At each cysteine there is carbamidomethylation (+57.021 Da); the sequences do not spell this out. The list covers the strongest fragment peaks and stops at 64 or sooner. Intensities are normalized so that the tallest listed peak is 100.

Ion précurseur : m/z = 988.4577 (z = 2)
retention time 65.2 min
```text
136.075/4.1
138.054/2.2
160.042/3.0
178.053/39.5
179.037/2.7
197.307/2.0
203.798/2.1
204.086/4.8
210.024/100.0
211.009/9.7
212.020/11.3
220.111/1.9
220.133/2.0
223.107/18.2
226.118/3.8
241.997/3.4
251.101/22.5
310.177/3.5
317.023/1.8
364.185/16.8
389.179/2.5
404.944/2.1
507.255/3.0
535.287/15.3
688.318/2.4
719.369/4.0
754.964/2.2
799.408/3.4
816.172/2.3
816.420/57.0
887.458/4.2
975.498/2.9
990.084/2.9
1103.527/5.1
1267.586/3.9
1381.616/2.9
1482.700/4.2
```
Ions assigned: {"310.177": "y2", "535.287": "y4", "719.369": "y6", "816.420": "y7", "887.458": "y8", "1103.527": "y10", "251.101": "b2", "364.185": "b3", "223.107": "a2", "226.118": "PQ internal", "389.179": "PQY internal", "507.255": "PPSPQ internal", "136.075": "imm. Y"}
Peptide call: SYLMTNYESAPPSPQYK [confident]
Error: -1.3 ppm
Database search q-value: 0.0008
Measured neutral mass: 1974.901 Da
Residues whose order the peaks leave open: S1-Y2, M4-Y7, E8-S9, P12-S13, P14-Q15, Y16-K17

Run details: The material is from Homo sapiens. Experimental condition: run type: pooled QC. The protease used was trypsin. Mass spectrometer Q Exactive Plus, fragmentation HCD.